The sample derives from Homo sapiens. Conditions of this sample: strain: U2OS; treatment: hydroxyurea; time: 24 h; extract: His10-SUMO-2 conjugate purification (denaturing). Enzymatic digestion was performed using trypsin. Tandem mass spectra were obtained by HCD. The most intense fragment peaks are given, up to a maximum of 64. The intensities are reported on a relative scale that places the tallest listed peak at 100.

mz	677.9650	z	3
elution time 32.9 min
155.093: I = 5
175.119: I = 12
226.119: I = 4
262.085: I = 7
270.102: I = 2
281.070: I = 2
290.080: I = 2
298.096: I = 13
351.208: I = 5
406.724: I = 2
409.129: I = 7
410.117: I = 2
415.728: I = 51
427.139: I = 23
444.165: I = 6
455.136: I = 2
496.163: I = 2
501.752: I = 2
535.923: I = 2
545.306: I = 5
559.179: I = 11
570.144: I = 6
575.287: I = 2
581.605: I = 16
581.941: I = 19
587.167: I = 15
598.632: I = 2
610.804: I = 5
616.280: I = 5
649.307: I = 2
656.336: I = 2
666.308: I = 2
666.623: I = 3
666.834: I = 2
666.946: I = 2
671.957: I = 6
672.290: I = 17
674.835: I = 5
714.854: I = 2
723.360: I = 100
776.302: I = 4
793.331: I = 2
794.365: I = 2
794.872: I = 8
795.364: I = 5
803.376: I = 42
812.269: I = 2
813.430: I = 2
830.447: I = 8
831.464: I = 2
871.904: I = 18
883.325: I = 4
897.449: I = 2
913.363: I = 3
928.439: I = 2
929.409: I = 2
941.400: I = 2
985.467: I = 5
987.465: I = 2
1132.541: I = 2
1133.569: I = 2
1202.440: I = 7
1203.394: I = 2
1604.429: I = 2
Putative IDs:
- C[+57.0215]EHC[+57.0215]PQAFGDERELQR - high, 99%
Elemental formula: C82H126N28O29S2
Calculated monoisotopic mass: 2030.8687 Da
Mass error: +2.2 ppm
Intensity explained: 83%
Cleavages seen: 11 of 15
Protein: Zinc finger protein 711 (ZNF711, Q9Y462)
Species: Homo sapiens
Order taken from the database: C1-E2, G9-D10, E13-Q15
Fragment assignments:
155.093: I = 5 (unassigned)
175.119: I = 12 (y1)
226.119: I = 4 (PQ internal)
262.085: I = 7 (a2)
270.102: I = 2 (HC[+57.0215]-28 internal)
281.070: I = 2 (unassigned)
290.080: I = 2 (b2)
298.096: I = 13 (HC[+57.0215] internal)
351.208: I = 5 (y5^2)
406.724: I = 2 (y6-18^2)
409.129: I = 7 (b3-18)
410.117: I = 2 (unassigned)
415.728: I = 51 (y6^2)
427.139: I = 23 (b3)
444.165: I = 6 (unassigned)
455.136: I = 2 (unassigned)
496.163: I = 2 (unassigned)
501.752: I = 2 (y8^2)
535.923: I = 2 (y13^3)
545.306: I = 5 (y4)
559.179: I = 11 (a4)
570.144: I = 6 (unassigned)
575.287: I = 2 (y9^2)
581.605: I = 16 (y14^3)
581.941: I = 19 (y14^3 M+1)
587.167: I = 15 (b4)
598.632: I = 2 (unassigned)
610.804: I = 5 (y10^2)
616.280: I = 5 (unassigned)
649.307: I = 2 (unassigned)
656.336: I = 2 (unassigned)
666.308: I = 2 (unassigned)
666.623: I = 3 (unassigned)
666.834: I = 2 (unassigned)
666.946: I = 2 (unassigned)
671.957: I = 6 (precursor-18^3)
672.290: I = 17 (precursor-17^3)
674.835: I = 5 (y11^2)
714.854: I = 2 (y12-17^2)
723.360: I = 100 (y12^2)
776.302: I = 4 (unassigned)
793.331: I = 2 (unassigned)
794.365: I = 2 (y13-18^2)
794.872: I = 8 (unassigned)
795.364: I = 5 (unassigned)
803.376: I = 42 (y13^2)
812.269: I = 2 (unassigned)
813.430: I = 2 (unassigned)
830.447: I = 8 (y6)
831.464: I = 2 (unassigned)
871.904: I = 18 (y14^2)
883.325: I = 4 (b7)
897.449: I = 2 (unassigned)
913.363: I = 3 (unassigned)
928.439: I = 2 (unassigned)
929.409: I = 2 (unassigned)
941.400: I = 2 (unassigned)
985.467: I = 5 (y8-17)
987.465: I = 2 (unassigned)
1132.541: I = 2 (y9-17)
1133.569: I = 2 (unassigned)
1202.440: I = 7 (b10)
1203.394: I = 2 (unassigned)
1604.429: I = 2 (unassigned)